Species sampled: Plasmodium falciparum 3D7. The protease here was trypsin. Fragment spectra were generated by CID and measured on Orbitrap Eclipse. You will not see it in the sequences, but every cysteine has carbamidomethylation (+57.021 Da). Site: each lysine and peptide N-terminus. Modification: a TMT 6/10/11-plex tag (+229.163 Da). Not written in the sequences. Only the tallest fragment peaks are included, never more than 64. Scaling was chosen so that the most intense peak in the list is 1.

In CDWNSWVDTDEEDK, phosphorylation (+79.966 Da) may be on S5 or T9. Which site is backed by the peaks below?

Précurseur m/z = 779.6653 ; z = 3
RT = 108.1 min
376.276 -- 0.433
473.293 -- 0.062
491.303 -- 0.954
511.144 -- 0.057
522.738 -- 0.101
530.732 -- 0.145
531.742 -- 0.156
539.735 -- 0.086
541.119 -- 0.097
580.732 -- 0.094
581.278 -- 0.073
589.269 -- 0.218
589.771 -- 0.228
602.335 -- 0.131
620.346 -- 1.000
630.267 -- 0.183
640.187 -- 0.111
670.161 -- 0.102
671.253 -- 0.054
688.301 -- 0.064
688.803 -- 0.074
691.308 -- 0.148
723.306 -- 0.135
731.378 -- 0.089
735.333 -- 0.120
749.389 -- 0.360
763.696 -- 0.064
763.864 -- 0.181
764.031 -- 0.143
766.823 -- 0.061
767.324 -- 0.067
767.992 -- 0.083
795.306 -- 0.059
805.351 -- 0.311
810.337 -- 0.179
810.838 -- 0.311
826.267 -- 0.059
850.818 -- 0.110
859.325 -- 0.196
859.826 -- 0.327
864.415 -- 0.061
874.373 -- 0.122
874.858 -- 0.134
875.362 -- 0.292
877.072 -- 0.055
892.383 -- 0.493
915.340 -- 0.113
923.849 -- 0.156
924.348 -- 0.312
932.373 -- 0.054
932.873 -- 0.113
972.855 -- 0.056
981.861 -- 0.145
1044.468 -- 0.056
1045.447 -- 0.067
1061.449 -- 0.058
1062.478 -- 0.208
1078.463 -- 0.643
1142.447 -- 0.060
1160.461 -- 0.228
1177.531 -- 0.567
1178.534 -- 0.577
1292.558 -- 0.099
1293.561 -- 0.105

ion(s): b5 at 892.383, b6 at 1078.463 and b7 at 1177.531 | fits: T9 | does not fit: S5. CDWNSWVDT[Phospho]DEEDK, modified at T9.

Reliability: 0.99
Interpreted peaks:
| m/z | ion |
|---|---|
| 376.28 | y1 |
| 491.30 | y2 |
| 620.35 | y3 |
| 749.39 | y4 |
| 864.42 | y5 |
| 1160.46 | y7 |
| 580.73 | y7^2 |
| 630.27 | y8^2 |
| 723.31 | y9^2 |
| 766.82 | y10^2 |
| 691.31 | b3 |
| 805.35 | b4 |
| 892.38 | b5 |
| 1078.46 | b6 |
| 1177.53 | b7 |
| 1292.56 | b8 |
| 473.29 | y2-H2O |
| 602.34 | y3-H2O |
| 731.38 | y4-H2O |
| 1062.48 | y7-H3PO4 |
| 1142.45 | y7-H2O |
| 531.74 | y7-H3PO4^2 |
| 581.28 | y8-H3PO4^2 |
| 874.37 | b5-H2O |
| 875.36 | b5-NH3 |
| 511.14 | internal VDT[Phospho]D |
| 541.12 | internal DT[Phospho]DE |
| 767.32 | y10^2 iso1 |
| 1178.53 | b7 iso1 |
| 1293.56 | b8 iso1 |